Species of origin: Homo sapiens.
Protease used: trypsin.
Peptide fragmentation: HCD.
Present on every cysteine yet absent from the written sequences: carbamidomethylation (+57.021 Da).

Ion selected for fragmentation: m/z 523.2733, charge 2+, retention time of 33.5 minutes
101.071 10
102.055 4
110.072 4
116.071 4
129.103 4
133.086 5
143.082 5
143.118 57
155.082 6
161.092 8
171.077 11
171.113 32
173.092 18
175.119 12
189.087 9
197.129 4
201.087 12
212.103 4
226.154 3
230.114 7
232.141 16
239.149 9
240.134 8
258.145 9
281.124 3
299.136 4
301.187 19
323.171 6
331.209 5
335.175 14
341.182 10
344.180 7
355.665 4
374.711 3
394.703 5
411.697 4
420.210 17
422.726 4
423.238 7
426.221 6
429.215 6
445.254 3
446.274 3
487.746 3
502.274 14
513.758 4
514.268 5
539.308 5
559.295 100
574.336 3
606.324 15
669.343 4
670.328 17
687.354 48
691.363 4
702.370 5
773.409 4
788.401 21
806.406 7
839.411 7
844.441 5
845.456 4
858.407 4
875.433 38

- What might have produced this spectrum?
  #1 GLSTQGGNVGR (confident)

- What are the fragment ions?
  y6 = 559.295, a2 = 143.118, y7 = 687.354, y9 = 875.433, b2 = 171.113, y8 = 788.401, y7-NH3 = 670.328, y2 = 232.141, y5 = 502.274, y1 = 175.119, int(ST-H2O) = 171.077, imm Q = 101.071, b4-H2O = 341.182, b3 = 258.145, int(ST) = 189.087, b3-H2O = 240.134, int(ST-CO) = 161.092, int(TQ) = 230.114, y7(2+) = 344.180, y9-H2O(2+) = 429.215, y3 = 331.209, y8(2+) = 394.703, prec-H2O(2+) = 514.268, y9-NH3 = 858.407, int(TQ-H2O) = 212.103, y4 = 445.254

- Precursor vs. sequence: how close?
  The calculated value is m/z 523.2729, and the resulting error is +0.8 ppm.